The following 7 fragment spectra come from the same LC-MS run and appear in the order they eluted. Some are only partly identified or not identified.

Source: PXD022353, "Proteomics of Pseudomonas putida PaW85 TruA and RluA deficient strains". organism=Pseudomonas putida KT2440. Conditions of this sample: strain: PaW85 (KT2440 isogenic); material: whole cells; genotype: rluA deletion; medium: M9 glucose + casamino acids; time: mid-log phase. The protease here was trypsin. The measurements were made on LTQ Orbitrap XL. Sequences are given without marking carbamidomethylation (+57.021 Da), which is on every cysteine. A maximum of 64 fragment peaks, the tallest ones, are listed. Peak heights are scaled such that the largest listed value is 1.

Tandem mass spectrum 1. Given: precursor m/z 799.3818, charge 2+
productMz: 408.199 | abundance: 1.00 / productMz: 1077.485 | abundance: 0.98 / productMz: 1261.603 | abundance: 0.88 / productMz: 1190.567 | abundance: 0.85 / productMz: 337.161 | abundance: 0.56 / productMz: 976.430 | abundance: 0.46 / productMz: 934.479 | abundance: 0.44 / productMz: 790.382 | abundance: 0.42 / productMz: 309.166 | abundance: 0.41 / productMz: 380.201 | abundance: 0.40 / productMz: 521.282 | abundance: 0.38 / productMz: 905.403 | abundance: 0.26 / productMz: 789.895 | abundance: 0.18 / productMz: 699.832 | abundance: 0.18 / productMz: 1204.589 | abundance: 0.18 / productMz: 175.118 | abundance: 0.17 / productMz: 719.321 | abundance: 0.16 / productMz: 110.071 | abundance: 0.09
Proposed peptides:
1. AAGHALTAADSAEDAAR (0.99)
Fragment ions:
175.118,y1
719.321,y7
905.403,y9
976.430,y10
1077.485,y11
1190.567,y12
1261.603,y13
699.832,y14^2+
337.161,b4
408.199,b5
521.282,b6
309.166,a4
380.201,a5
790.382,parent-H2O^2+
110.071,immonium H

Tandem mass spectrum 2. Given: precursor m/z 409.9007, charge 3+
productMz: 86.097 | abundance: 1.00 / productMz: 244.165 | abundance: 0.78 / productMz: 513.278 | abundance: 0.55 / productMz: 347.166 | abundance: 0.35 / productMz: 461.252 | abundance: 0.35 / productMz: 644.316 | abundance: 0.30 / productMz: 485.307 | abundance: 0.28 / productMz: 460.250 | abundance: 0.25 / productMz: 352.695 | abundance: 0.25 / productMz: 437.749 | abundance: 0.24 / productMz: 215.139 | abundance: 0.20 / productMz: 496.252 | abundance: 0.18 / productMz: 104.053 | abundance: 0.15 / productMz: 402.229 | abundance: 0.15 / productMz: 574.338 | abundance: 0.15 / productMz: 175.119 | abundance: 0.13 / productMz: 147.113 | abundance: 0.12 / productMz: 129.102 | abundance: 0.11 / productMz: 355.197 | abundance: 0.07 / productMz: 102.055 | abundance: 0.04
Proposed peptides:
1. QRIDMVIQPK (0.99)
Fragment ions:
147.113,y1
244.165,y2
485.307,y4
513.278,b4
644.316,b5
129.102,y1-H2O
355.197,y3-NH3
496.252,b4-NH3
86.097,immonium L/I
104.053,immonium M

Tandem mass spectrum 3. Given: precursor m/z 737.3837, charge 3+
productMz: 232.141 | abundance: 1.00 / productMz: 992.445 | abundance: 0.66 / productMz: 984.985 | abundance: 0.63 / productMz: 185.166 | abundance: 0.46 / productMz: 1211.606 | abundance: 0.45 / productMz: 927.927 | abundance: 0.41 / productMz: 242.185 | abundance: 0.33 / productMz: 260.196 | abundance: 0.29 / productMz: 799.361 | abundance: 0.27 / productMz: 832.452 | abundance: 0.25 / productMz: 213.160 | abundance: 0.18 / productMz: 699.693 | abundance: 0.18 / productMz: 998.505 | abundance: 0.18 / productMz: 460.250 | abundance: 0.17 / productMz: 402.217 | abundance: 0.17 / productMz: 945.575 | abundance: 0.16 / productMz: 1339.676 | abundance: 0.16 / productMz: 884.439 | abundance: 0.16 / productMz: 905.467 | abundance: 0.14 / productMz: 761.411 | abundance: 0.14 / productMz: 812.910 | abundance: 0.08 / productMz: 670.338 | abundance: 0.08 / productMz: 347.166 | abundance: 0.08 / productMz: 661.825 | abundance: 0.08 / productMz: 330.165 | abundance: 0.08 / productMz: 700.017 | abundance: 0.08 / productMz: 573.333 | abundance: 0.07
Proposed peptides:
1. IKCALDAVQGGVNSSHIIDGR (0.99)
Fragment ions:
232.141,y2
347.166,y3
460.250,y4
573.333,y5
998.505,y9
1211.606,y12
1339.676,y13
670.338,y13^2+
812.910,y16^2+
984.985,y19^2+
242.185,b2
402.217,b3
661.825,y13-NH3^2+

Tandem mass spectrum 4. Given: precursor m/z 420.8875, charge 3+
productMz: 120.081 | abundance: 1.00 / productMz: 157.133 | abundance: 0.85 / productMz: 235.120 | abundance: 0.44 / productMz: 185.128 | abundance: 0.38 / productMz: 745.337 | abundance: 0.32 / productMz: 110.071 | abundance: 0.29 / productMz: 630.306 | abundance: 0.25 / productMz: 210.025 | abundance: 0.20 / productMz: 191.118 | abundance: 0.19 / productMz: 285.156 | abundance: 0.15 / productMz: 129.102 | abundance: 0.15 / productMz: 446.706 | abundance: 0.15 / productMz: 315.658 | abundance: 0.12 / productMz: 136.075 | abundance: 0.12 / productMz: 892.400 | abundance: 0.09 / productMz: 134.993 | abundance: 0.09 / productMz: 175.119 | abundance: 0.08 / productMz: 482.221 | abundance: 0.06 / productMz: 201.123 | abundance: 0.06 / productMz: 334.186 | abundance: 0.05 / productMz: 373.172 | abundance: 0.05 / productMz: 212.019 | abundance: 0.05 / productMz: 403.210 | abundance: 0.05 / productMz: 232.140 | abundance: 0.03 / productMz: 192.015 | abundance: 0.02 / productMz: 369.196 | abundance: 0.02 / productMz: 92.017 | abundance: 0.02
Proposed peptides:
1. AIIAFDGGFHGR (0.99)
Fragment ions:
175.119,y1
232.140,y2
369.196,y3
630.306,y6
315.658,y6^2+
745.337,y7
373.172,y7^2+
892.400,y8
446.706,y8^2+
482.221,y9^2+
185.128,b2
157.133,a2
110.071,immonium H
120.081,immonium F

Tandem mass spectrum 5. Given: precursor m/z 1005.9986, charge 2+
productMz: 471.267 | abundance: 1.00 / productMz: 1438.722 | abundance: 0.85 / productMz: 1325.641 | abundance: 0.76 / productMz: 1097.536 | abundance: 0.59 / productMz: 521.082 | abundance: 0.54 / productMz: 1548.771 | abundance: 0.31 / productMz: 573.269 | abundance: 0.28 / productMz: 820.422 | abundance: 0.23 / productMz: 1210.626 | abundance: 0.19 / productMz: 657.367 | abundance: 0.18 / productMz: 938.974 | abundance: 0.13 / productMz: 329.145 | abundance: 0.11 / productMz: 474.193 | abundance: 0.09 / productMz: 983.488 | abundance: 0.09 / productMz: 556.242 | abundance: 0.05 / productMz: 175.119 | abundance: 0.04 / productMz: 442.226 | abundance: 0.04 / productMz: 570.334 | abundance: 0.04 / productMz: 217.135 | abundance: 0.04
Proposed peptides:
1. MLDNVIDINYYSVPQAR (0.99)
Fragment ions:
175.119,y1
471.267,y4
570.334,y5
657.367,y6
820.422,y7
983.488,y8
1097.536,y9
1210.626,y10
1325.641,y11
1438.722,y12
474.193,b4
573.269,b5
556.242,b5-NH3
217.135,a2
329.145,DNV internal
442.226,LDNV internal

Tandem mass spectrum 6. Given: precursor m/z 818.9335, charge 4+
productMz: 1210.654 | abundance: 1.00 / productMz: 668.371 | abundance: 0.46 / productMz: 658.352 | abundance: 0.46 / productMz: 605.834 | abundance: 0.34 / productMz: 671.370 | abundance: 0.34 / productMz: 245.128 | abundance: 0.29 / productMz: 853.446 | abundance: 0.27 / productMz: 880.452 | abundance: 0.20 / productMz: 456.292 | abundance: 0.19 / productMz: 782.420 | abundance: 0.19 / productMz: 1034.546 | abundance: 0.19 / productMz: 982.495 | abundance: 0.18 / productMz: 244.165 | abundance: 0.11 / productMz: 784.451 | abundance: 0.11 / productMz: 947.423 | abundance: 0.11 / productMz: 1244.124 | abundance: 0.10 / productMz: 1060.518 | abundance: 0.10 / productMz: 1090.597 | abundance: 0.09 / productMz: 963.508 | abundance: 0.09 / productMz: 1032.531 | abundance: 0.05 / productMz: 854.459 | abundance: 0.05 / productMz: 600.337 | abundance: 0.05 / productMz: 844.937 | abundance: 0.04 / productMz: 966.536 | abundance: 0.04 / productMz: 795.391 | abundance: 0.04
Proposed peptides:
1. FDKASANAALASGKADAVAFGVPFIANPDLPAR (0.90)
Fragment ions:
456.292,y4
668.371,y6
782.420,y7
853.446,y8
966.536,y9
1210.654,y11
605.834,y11^2+
795.391,b17^2+
844.937,b18^2+
880.452,b19^2+
982.495,b21^2+
245.128,PF internal

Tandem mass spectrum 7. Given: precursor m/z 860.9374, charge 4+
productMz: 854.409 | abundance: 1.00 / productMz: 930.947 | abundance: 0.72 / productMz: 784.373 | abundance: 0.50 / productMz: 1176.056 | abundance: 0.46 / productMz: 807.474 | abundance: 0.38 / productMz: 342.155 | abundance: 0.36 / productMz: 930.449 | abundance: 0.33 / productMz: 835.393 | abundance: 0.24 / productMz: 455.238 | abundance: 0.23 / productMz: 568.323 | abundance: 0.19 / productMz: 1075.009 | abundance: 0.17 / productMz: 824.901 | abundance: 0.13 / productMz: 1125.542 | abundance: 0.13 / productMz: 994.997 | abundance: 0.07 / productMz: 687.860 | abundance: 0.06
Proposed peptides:
1. GFHLLTSKPVMYIANVAEDGFDNNPHLDVVK (0.60)
2. another sequence or form (0.40)
Fragment ions:
807.474,y7
835.393,y15^2+
342.155,b3
455.238,b4
568.323,b5
687.860,b12^2+